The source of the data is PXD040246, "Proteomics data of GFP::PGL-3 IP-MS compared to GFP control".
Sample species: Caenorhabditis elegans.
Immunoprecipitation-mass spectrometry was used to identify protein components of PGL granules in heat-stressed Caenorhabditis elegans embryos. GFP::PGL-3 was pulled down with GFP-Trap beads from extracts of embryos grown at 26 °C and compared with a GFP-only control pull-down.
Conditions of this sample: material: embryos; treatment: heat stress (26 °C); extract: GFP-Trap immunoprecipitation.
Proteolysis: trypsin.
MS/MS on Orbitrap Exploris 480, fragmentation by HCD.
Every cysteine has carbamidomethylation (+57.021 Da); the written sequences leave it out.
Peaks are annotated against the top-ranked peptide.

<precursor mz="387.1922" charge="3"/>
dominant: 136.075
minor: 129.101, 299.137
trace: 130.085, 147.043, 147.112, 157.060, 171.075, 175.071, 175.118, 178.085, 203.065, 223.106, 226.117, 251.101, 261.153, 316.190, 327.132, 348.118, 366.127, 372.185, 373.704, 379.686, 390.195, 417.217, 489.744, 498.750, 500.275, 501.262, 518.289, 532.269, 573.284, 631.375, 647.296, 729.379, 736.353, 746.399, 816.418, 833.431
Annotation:
147.11 y1
261.15 y2
390.20 y3
518.29 y4
631.38 y5
316.19 y5(2+)
746.40 y6
373.70 y6(2+)
833.43 y7
417.22 y7(2+)
498.75 y8(2+)
327.13 b2
129.10 y1-18
130.09 y1-17
372.19 y3-18
500.28 y4-18
501.26 y4-17
729.38 y6-17
489.74 y8-18(2+)
299.14 a2
175.07 int. SD-28
203.07 int. SD
223.11 int. YS-28
251.10 int. YS
348.12 int. YSD-18
366.13 int. YSD
136.08 Y immonium
Candidates, best first:
1. YYSDLKENK, probability 0.99
Mods: none
Formula: C52H78N12O18
Theoretical neutral mass: 1158.5557 Da
Precursor error: -0.8 ppm
Matched intensity: 89%
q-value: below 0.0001
From protein: Nuclear Pore complex Protein (npp-9, Q86G90)
Position in protein: 782-790
Measured neutral mass: 1158.555 Da